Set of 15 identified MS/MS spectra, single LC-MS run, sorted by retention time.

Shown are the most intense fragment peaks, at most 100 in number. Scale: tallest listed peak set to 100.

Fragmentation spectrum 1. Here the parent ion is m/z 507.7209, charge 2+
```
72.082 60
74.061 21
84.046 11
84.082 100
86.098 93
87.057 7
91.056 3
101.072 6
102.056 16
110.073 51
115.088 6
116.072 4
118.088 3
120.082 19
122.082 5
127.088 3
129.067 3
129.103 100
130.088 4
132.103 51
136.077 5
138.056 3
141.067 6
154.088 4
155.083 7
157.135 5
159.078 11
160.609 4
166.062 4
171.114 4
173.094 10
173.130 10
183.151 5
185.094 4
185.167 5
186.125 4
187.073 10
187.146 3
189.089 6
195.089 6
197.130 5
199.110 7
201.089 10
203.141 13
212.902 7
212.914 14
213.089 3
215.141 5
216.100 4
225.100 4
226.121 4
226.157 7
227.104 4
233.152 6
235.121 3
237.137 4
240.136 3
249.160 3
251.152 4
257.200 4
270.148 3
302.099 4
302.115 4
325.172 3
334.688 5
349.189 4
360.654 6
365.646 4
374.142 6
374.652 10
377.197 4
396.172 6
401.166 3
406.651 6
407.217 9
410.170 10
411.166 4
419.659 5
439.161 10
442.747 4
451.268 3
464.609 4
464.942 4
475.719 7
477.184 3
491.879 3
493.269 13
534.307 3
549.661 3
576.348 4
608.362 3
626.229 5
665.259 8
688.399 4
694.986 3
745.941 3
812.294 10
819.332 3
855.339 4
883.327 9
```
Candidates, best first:
- GEDHPEM[Oxidation]AL, 0.99
What each peak is: 84.046 [E-H2O immonium] | 86.098 [L/I immonium] | 102.056 [E immonium] | 110.073 [H immonium] | 132.103 [y1] | 159.078 [a2] | 187.073 [b2] | 203.141 [y2] | 302.099 [b3] | 374.142 [int PEM[Oxidation]] | 406.651 [b7²⁺] | 411.166 [a4] | 439.161 [b4] | 475.719 [prec-CH4SO²⁺] | 665.259 [b6] | 812.294 [b7] | 819.332 [b8-CH4SO] | 855.339 [a8] | 883.327 [b8]

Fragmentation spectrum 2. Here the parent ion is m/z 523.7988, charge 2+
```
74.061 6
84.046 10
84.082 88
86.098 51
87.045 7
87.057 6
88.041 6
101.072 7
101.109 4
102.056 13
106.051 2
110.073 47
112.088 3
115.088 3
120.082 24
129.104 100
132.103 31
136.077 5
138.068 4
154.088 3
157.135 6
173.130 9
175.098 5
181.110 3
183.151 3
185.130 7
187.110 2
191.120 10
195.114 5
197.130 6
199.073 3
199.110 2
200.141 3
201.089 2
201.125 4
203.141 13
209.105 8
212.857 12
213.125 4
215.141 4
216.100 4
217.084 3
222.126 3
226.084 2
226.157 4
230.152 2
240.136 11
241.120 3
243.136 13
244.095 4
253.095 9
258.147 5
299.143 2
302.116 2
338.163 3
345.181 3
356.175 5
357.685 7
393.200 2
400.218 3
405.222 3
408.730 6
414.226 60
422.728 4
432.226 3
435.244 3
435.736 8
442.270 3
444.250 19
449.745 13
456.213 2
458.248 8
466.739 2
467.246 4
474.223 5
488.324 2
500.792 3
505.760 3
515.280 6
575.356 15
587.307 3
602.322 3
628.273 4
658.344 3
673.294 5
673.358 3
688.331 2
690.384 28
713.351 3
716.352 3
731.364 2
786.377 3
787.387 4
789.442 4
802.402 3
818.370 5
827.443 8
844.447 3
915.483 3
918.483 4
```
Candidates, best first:
- KESEKELAL, 0.90
What each peak is: 84.046 [E-H2O immonium] | 84.082 [K-NH3 immonium] | 86.098 [L/I immonium] | 101.109 [a1] | 102.056 [E immonium] | 132.103 [y1] | 185.130 [y2-H2O] | 203.141 [y2] | 230.152 [a2] | 240.136 [b2-H2O] | 241.120 [b2-NH3] | 258.147 [b2] | 345.181 [b3] | 422.728 [b7²⁺] | 442.270 [int KELA] | 456.213 [b4-H2O] | 458.248 [b8²⁺] | 474.223 [b4] | 515.280 [prec-NH3²⁺] | 602.322 [b5] | 713.351 [b6-H2O] | 731.364 [b6] | 789.442 [y7] | 844.447 [b7] | 915.483 [b8] | 918.483 [y8]

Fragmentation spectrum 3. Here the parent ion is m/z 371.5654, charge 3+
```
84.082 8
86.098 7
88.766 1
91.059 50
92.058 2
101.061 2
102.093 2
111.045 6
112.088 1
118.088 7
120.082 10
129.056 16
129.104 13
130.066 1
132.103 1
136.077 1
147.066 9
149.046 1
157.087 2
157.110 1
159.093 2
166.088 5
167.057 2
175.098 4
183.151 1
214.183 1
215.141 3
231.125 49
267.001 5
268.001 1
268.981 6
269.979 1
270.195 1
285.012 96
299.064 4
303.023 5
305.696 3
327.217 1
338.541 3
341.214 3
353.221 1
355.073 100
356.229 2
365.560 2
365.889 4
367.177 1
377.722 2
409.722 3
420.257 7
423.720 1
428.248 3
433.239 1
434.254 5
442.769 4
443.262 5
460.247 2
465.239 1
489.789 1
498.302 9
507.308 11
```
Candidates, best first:
- RLPSRAWKV, 0.90
What each peak is: 84.082 [K-NH3 immonium] | 86.098 [L/I immonium] | 112.088 [R-NH3 immonium] | 118.088 [y1] | 159.093 [W immonium] | 270.195 [b2] | 305.696 [b5²⁺] | 341.214 [b6²⁺] | 365.560 [prec-H2O³⁺] | 365.889 [prec-NH3³⁺] | 434.254 [b7²⁺] | 489.789 [b8-NH3²⁺] | 498.302 [b8²⁺]

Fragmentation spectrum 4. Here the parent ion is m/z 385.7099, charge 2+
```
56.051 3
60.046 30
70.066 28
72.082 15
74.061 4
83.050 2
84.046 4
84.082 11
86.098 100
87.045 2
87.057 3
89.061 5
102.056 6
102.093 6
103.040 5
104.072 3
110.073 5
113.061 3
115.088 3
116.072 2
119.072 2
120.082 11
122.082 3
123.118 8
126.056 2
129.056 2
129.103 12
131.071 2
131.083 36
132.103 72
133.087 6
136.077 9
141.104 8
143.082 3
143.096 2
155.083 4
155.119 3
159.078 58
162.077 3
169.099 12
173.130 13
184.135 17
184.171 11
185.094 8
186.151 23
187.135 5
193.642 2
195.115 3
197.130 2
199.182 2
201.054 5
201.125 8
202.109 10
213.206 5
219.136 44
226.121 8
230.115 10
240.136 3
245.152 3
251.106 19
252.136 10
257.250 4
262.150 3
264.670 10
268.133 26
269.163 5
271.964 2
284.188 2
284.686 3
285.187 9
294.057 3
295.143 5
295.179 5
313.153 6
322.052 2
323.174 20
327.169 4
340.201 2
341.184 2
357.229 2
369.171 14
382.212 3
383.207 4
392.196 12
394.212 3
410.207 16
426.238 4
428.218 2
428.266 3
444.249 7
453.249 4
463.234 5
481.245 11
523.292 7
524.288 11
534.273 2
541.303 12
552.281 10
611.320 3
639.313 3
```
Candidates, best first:
- SAAPPGASL, 0.99
What each peak is: 60.046 [a1] | 70.066 [P immonium] | 86.098 [L/I immonium] | 115.088 [int AA-CO] | 131.083 [a2] | 132.103 [y1] | 141.104 [int AP-CO] | 143.082 [int AA] | 155.083 [int PG] | 159.078 [b2] | 169.099 [int AP] | 195.115 [int PP] | 201.125 [y2-H2O] | 219.136 [y2] | 226.121 [int PGA] | 230.115 [b3] | 240.136 [int AAP] | 252.136 [int PPG] | 313.153 [int PGAS] | 323.174 [int APPG] | 327.169 [b4] | 410.207 [int PPGAS] | 426.238 [y5-H2O] | 444.249 [y5] | 453.249 [a6] | 463.234 [b6-H2O] | 481.245 [b6] | 523.292 [y6-H2O] | 524.288 [a7] | 534.273 [b7-H2O] | 541.303 [y6] | 552.281 [b7] | 611.320 [a8] | 639.313 [b8]

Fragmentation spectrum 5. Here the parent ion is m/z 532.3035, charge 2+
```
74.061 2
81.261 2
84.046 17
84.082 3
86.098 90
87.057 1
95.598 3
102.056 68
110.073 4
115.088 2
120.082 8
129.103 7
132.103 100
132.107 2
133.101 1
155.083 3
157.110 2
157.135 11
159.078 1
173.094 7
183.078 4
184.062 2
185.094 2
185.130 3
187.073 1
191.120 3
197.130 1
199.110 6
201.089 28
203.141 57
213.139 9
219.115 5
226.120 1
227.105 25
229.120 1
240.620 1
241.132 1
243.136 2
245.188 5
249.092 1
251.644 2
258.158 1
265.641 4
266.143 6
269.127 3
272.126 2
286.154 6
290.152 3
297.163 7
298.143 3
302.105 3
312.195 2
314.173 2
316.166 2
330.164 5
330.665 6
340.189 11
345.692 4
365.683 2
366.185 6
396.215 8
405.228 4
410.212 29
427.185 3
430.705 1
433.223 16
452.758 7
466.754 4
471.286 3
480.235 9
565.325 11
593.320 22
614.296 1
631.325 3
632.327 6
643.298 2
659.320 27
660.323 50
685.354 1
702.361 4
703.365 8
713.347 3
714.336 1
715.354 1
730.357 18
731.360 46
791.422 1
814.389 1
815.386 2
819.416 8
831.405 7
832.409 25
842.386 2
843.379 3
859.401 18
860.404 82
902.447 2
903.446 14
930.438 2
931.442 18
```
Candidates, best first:
- REGHLPEIL, 0.99
What each peak is: 84.046 [E-H2O immonium] | 86.098 [L/I immonium] | 102.056 [E immonium] | 110.073 [H immonium] | 132.103 [y1] | 240.620 [b4²⁺] | 245.188 [y2] | 258.158 [a2] | 269.127 [b2-NH3] | 286.154 [b2] | 297.163 [b5²⁺] | 340.189 [int LPE] | 345.692 [b6²⁺] | 405.228 [int GHLP] | 410.212 [b7²⁺] | 466.754 [b8²⁺] | 471.286 [y4] | 480.235 [b4] | 565.325 [a5] | 593.320 [b5] | 791.422 [a7] | 819.416 [b7]

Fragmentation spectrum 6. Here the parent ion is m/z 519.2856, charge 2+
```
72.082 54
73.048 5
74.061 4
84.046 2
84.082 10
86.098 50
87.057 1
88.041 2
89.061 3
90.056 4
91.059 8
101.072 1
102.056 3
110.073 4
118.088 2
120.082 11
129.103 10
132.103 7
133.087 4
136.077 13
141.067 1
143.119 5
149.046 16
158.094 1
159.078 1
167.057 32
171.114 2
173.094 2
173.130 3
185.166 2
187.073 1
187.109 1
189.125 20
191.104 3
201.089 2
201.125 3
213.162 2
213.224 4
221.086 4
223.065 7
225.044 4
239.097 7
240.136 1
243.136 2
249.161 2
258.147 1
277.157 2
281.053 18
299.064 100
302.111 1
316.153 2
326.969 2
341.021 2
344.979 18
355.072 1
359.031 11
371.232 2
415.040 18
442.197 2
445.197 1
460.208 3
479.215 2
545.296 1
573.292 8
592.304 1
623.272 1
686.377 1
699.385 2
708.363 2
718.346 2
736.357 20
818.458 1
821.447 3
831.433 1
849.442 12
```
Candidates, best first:
- KESDIYIVA, 0.99
What each peak is: 72.082 [V immonium] | 84.046 [E-H2O immonium] | 84.082 [K-NH3 immonium] | 86.098 [L/I immonium] | 88.041 [D immonium] | 90.056 [y1] | 102.056 [E immonium] | 136.077 [Y immonium] | 171.114 [y2-H2O] | 189.125 [y2] | 240.136 [b2-H2O] | 258.147 [b2] | 316.153 [int SDI] | 442.197 [b4-H2O] | 445.197 [int ESDI] | 460.208 [b4] | 479.215 [int SDIY] | 545.296 [a5] | 573.292 [b5] | 708.363 [a6] | 718.346 [b6-H2O] | 736.357 [b6] | 821.447 [a7] | 831.433 [b7-H2O] | 849.442 [b7]

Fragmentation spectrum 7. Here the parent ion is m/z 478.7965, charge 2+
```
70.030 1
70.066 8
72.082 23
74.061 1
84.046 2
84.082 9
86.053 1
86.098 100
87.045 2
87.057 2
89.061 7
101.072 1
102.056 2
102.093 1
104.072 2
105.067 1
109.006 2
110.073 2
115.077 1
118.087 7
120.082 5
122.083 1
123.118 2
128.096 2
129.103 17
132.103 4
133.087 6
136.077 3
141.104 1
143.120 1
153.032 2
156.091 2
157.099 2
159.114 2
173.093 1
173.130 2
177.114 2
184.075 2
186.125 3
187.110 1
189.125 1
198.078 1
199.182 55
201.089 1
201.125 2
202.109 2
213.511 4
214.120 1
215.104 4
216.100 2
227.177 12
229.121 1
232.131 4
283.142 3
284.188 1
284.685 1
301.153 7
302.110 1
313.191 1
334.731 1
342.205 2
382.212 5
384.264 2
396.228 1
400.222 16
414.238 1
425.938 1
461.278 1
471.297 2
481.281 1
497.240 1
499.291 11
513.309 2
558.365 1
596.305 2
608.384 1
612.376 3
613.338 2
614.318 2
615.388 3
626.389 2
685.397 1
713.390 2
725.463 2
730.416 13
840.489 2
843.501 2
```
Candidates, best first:
- LLDGKVVNV, 0.99
What each peak is: 72.082 [V immonium] | 84.082 [K-NH3 immonium] | 86.098 [L/I immonium] | 87.057 [N immonium] | 118.087 [y1] | 186.125 [int GK] | 199.182 [a2] | 201.125 [int LD-CO] | 214.120 [y2-H2O] | 215.104 [y2-NH3] | 227.177 [b2] | 229.121 [int LD] | 232.131 [y2] | 301.153 [int DGK] | 313.191 [y3-H2O] | 342.205 [b3] | 384.264 [int GKVV] | 400.222 [int DGKV] | 414.238 [int LDGK] | 558.365 [y5] | 608.384 [b6-H2O] | 615.388 [y6] | 626.389 [b6] | 713.390 [y7-NH3] | 725.463 [b7] | 730.416 [y7] | 843.501 [y8]

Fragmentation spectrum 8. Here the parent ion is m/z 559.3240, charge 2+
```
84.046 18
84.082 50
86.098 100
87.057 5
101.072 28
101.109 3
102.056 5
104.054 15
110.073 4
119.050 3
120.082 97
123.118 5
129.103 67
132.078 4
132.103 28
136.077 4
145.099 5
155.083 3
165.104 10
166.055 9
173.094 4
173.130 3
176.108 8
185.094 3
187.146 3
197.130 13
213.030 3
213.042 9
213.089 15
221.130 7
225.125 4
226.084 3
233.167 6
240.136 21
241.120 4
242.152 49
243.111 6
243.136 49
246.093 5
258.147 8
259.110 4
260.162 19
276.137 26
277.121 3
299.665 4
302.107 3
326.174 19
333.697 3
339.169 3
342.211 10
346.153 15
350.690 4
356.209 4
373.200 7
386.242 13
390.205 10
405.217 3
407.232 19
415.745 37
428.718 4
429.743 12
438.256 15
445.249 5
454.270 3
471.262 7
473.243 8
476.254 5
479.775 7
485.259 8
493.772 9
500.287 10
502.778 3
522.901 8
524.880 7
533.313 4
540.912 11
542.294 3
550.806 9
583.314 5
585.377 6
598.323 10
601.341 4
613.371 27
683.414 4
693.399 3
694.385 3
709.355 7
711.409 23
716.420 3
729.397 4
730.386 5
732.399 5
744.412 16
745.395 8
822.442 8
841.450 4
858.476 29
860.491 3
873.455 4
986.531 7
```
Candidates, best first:
- KEKPDIFQL, 0.99
What each peak is: 84.046 [E-H2O immonium] | 84.082 [K-NH3 immonium] | 86.098 [L/I immonium] | 101.072 [Q immonium] | 101.109 [a1] | 102.056 [E immonium] | 120.082 [F immonium] | 132.103 [y1] | 185.094 [int PD-CO] | 213.089 [int PD] | 240.136 [b2-H2O] | 241.120 [b2-NH3] | 242.152 [b4²⁺] | 243.136 [y2-NH3] | 258.147 [b2] | 260.162 [y2] | 276.137 [int FQ] | 299.665 [b5²⁺] | 326.174 [int PDI] | 356.209 [b6²⁺] | 386.242 [b3] | 390.205 [y3-NH3] | 407.232 [y3] | 429.743 [b7²⁺] | 454.270 [int KPDI] | 473.243 [int PDIF] | 485.259 [b8-NH3²⁺] | 493.772 [b8²⁺] | 550.806 [prec-NH3²⁺] | 598.323 [b5] | 683.414 [a6] | 693.399 [b6-H2O] | 694.385 [b6-NH3] | 711.409 [b6] | 732.399 [y6] | 841.450 [b7-NH3] | 858.476 [b7] | 860.491 [y7] | 986.531 [b8]

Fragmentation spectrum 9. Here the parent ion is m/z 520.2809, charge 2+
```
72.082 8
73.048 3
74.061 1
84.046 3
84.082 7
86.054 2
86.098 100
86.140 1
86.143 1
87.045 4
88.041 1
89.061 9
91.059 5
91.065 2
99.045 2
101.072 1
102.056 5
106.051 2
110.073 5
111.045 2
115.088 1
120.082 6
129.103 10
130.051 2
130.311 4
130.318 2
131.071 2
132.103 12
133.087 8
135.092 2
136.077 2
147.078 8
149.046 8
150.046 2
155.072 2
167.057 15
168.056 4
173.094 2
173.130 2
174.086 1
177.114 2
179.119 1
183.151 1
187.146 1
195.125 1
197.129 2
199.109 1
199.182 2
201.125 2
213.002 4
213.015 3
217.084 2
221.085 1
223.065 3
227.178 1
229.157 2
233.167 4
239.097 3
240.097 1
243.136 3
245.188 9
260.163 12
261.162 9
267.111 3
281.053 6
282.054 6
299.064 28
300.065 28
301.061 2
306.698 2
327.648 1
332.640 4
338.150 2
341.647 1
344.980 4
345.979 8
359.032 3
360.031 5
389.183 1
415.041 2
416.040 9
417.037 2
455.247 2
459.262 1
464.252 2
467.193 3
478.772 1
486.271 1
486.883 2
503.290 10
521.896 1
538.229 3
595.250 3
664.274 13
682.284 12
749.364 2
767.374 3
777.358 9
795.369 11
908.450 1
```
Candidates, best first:
- HEAEAGSLLL, 0.99
What each peak is: 84.046 [E-H2O immonium] | 86.098 [L/I immonium] | 102.056 [E immonium] | 110.073 [H immonium] | 132.103 [y1] | 227.178 [y2-H2O] | 245.188 [y2] | 267.111 [b2] | 332.640 [b7-H2O²⁺] | 338.150 [b3] | 341.647 [b7²⁺] | 389.183 [b8-H2O²⁺] | 467.193 [b4] | 538.229 [b5] | 595.250 [b6] | 664.274 [b7-H2O] | 682.284 [b7] | 767.374 [a8] | 777.358 [b8-H2O] | 795.369 [b8] | 908.450 [b9]

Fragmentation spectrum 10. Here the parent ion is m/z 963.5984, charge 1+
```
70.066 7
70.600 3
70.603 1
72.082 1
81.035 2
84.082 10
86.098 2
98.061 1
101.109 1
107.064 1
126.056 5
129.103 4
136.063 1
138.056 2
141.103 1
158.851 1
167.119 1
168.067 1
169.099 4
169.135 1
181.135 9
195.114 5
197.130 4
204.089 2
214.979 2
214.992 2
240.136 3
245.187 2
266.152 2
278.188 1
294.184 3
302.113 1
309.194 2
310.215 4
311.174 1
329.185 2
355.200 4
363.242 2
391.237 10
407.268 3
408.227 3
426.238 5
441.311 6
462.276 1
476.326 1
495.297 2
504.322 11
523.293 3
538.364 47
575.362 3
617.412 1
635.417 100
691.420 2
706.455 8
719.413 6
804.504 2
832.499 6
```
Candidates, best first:
- KEAPPPVLL, 0.99
What each peak is: 70.066 [P immonium] | 72.082 [V immonium] | 84.082 [K-NH3 immonium] | 86.098 [L/I immonium] | 101.109 [a1] | 141.103 [int AP-CO] | 167.119 [int PP-CO] | 169.099 [int AP] | 169.135 [int PV-CO] | 195.114 [int PP] | 197.130 [int PV] | 245.187 [y2] | 266.152 [int APP] | 294.184 [int PPV] | 310.215 [int PVL] | 329.185 [b3] | 391.237 [int PPPV] | 407.268 [int PPVL] | 408.227 [b4-H2O] | 426.238 [b4] | 441.311 [y4] | 495.297 [a5] | 504.322 [int PPPVL] | 523.293 [b5] | 538.364 [y5] | 635.417 [y6] | 691.420 [a7] | 706.455 [y7] | 719.413 [b7] | 804.504 [a8] | 832.499 [b8]

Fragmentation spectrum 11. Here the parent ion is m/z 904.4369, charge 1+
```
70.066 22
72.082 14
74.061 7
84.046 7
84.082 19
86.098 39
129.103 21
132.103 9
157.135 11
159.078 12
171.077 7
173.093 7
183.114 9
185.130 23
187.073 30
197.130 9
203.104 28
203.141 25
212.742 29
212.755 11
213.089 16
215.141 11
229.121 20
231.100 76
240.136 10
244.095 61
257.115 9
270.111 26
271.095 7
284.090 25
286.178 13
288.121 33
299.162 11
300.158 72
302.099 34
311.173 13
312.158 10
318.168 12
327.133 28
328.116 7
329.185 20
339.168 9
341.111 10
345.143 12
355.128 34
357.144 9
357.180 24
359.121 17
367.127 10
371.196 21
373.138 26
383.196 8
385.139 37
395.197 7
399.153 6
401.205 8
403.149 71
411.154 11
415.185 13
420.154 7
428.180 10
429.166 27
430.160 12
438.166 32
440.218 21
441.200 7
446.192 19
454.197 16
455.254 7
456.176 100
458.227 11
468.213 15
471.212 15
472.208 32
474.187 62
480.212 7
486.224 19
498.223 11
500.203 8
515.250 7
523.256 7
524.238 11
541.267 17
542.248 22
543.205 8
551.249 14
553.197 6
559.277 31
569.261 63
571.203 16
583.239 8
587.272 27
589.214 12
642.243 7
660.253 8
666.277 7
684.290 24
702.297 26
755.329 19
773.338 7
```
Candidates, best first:
- TEGDALDAL, 0.99
What each peak is: 74.061 [a1] | 84.046 [E-H2O immonium] | 86.098 [L/I immonium] | 132.103 [y1] | 185.130 [y2-H2O] | 203.104 [a2] | 203.141 [y2] | 231.100 [b2] | 244.095 [int GDA] | 284.090 [int EGD-H2O] | 288.121 [b3] | 300.158 [y3-H2O] | 302.099 [int EGD] | 318.168 [y3] | 357.180 [int GDAL] | 371.196 [int ALDA] | 373.138 [int EGDA] | 385.139 [b4-H2O] | 403.149 [b4] | 415.185 [int DALD] | 446.192 [a5] | 456.176 [b5-H2O] | 474.187 [b5] | 559.277 [a6] | 569.261 [b6-H2O] | 587.272 [b6] | 684.290 [b7-H2O] | 702.297 [b7] | 755.329 [b8-H2O] | 773.338 [b8]

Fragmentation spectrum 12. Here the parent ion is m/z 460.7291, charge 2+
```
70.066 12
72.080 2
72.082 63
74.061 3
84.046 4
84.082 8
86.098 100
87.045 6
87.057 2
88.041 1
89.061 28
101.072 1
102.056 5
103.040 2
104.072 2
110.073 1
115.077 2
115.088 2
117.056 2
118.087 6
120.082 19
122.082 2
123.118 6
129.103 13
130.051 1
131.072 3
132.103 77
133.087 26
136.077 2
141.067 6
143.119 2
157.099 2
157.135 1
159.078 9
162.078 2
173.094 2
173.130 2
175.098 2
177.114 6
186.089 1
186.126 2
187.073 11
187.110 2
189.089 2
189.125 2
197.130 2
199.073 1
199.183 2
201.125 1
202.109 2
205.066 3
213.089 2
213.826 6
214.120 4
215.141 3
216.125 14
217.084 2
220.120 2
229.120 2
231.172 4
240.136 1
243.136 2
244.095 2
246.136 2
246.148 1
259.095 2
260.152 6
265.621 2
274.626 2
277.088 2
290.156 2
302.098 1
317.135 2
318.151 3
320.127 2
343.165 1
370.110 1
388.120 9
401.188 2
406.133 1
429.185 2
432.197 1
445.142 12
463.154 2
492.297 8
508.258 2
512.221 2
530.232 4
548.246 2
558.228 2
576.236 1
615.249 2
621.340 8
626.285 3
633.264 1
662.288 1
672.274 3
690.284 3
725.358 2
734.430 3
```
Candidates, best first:
- EEM[Oxidation]GIGGVL, 0.99
What each peak is: 72.080 [V immonium] | 84.046 [E-H2O immonium] | 86.098 [L/I immonium] | 102.056 [a1] | 132.103 [y1] | 214.120 [int GGV] | 231.172 [y2] | 259.095 [b2] | 318.151 [int M[Oxidation]GI] | 388.120 [b3-H2O] | 406.133 [b3] | 445.142 [b4-H2O] | 463.154 [b4] | 548.246 [a5] | 558.228 [b5-H2O] | 576.236 [b5] | 615.249 [b6-H2O] | 626.285 [b7-CH4SO] | 633.264 [b6] | 662.288 [a7] | 672.274 [b7-H2O] | 690.284 [b7] | 725.358 [b8-CH4SO]

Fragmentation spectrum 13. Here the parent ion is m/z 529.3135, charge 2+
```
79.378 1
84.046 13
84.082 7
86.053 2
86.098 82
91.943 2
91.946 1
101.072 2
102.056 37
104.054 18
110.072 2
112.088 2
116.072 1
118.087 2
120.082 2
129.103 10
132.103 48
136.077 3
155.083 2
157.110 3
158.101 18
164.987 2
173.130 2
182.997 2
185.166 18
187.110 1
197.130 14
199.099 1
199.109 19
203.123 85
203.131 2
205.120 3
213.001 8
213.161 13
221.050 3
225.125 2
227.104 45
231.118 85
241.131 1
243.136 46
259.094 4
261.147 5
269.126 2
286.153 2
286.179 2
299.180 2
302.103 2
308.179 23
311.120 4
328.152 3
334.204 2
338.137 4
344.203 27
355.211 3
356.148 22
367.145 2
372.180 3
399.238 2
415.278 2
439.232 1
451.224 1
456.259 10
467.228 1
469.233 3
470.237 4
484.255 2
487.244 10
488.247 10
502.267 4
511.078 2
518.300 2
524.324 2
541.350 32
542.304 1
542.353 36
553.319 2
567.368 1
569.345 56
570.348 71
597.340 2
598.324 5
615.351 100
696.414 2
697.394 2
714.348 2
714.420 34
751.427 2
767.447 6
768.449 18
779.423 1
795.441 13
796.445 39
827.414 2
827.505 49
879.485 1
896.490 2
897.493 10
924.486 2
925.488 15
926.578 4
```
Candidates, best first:
- MVIVPTREL, 0.99
What each peak is: 84.046 [E-H2O immonium] | 86.098 [L/I immonium] | 102.056 [E immonium] | 104.054 [M immonium] | 112.088 [R-NH3 immonium] | 132.103 [y1] | 185.166 [int VI-CO] | 197.130 [int VP] | 199.109 [int PT] | 203.123 [a2] | 213.161 [int VI] | 231.118 [b2] | 243.136 [y2-H2O] | 261.147 [y2] | 308.179 [y5²⁺] | 344.203 [b3] | 355.211 [int PTR] | 399.238 [b7²⁺] | 484.255 [int PTRE] | 518.300 [y4] | 597.340 [y5-H2O] | 598.324 [y5-NH3] | 615.351 [y5] | 696.414 [y6-H2O] | 697.394 [y6-NH3] | 714.420 [y6] | 827.505 [y7] | 926.578 [y8]
Another precursor seems to contribute: RELGLPEEL (2+), giving 286.153 [b2] | 456.259 [b4] | 487.244 [y4] | 569.345 [b5] | 795.441 [b7] | 924.486 [b8]

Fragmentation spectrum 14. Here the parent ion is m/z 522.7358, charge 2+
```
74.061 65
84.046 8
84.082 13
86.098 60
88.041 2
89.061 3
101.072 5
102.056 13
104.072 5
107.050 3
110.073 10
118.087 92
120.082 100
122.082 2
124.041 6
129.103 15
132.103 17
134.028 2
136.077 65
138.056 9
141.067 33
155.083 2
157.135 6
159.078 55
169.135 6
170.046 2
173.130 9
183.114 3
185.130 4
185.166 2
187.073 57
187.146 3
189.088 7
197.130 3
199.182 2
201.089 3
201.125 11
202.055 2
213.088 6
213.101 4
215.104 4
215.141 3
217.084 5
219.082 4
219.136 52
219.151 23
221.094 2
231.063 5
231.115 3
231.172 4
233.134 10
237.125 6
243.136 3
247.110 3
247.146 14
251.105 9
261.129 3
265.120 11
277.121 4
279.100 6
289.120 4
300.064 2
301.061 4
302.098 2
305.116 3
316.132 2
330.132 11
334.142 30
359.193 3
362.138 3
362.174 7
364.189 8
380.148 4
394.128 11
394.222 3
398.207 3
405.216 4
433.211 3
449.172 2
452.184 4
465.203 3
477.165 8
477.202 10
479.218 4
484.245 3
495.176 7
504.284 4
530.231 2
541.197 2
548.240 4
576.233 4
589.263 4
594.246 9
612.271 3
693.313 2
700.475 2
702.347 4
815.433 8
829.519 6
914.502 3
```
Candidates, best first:
- GEFVDDYTV, 0.99
What each peak is: 74.061 [T immonium] | 84.046 [E-H2O immonium] | 88.041 [D immonium] | 102.056 [E immonium] | 118.087 [y1] | 120.082 [F immonium] | 136.077 [Y immonium] | 159.078 [a2] | 187.073 [b2] | 201.125 [y2-H2O] | 215.104 [int VD] | 219.136 [y2] | 219.151 [int FV-CO] | 231.063 [int DD] | 237.125 [int YT-CO] | 247.110 [int YT-H2O] | 247.146 [int FV] | 251.105 [int DY-CO] | 265.120 [int YT] | 277.121 [int EF] | 279.100 [int DY] | 316.132 [b3-H2O] | 330.132 [int VDD] | 334.142 [b3] | 362.138 [int DYT-H2O] | 362.174 [int FVD] | 364.189 [y3-H2O] | 380.148 [int DYT] | 394.128 [int DDY] | 405.216 [a4] | 433.211 [b4] | 477.202 [int FVDD] | 479.218 [y4-H2O] | 495.176 [int DDYT] | 530.231 [b5-H2O] | 548.240 [b5] | 594.246 [y5-H2O] | 693.313 [y6-H2O]

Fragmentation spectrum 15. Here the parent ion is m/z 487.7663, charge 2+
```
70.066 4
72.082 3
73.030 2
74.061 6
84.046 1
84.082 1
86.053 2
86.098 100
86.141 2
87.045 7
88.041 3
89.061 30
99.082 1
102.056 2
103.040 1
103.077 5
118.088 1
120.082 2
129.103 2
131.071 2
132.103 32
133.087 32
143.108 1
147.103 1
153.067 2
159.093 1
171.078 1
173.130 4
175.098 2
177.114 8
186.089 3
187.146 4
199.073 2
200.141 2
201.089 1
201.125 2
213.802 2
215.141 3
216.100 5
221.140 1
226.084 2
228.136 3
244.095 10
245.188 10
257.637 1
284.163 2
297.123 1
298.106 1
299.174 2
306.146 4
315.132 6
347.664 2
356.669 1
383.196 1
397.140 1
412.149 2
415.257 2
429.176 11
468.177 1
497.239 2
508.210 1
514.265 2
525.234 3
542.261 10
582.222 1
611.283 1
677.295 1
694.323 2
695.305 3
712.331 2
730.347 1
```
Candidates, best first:
- NEANISTLL, 0.99
What each peak is: 74.061 [T immonium] | 84.046 [E-H2O immonium] | 86.098 [L/I immonium] | 102.056 [E immonium] | 132.103 [y1] | 173.130 [int IS-CO] | 186.089 [int AN] | 187.146 [int TL-CO] | 200.141 [int NI-CO] | 201.089 [int EA] | 201.125 [int IS] | 215.141 [int TL] | 216.100 [a2] | 226.084 [b2-H2O] | 228.136 [int NI] | 244.095 [b2] | 245.188 [y2] | 297.123 [b3-H2O] | 298.106 [b3-NH3] | 299.174 [int ANI] | 315.132 [b3] | 412.149 [b4-NH3] | 415.257 [y4-H2O] | 429.176 [b4] | 514.265 [a5] | 525.234 [b5-NH3] | 542.261 [b5] | 611.283 [b6-H2O] | 712.331 [b7-H2O] | 730.347 [b7]

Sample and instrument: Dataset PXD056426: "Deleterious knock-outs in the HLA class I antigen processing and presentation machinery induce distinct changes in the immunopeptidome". Organism: Homo sapiens. Digestion: none; peptides measured without protease treatment. The fragmentation method was HCD, and the measurements were made on Q Exactive HF.